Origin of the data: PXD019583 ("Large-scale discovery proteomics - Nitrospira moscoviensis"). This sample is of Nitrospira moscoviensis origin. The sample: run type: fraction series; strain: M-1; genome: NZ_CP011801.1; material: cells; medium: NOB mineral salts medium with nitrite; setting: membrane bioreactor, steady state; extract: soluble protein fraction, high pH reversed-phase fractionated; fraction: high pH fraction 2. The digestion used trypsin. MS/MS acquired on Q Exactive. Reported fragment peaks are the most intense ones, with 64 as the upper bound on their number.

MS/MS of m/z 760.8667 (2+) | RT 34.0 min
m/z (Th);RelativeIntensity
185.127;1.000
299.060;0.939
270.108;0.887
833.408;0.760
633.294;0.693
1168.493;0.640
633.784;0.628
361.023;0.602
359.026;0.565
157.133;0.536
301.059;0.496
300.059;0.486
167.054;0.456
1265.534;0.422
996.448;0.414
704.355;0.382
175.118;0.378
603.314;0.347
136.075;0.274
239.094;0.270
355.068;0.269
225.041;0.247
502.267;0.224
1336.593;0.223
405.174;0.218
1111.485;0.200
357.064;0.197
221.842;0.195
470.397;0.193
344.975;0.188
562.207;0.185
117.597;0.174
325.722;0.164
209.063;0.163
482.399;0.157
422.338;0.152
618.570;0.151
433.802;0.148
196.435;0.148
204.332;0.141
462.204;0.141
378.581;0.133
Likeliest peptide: ALAPGDYETTQQAR
Confidence: 99%
Modified residues: none
Chemical formula: C64H101N19O24
Explained intensity: 47%
Cleavages seen: 10 of 13
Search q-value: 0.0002
Neutral mass: 1519.719 Da
Peak assignments: 175.118 y1, 502.267 y4, 603.314 y5, 704.355 y6, 833.408 y7, 996.448 y8, 1111.485 y9, 1168.493 y10, 633.294 y11++, 1336.593 y12, 185.127 b2, 157.133 a2, 270.108 int PGD, 562.207 int PGDYE, 136.075 Y immonium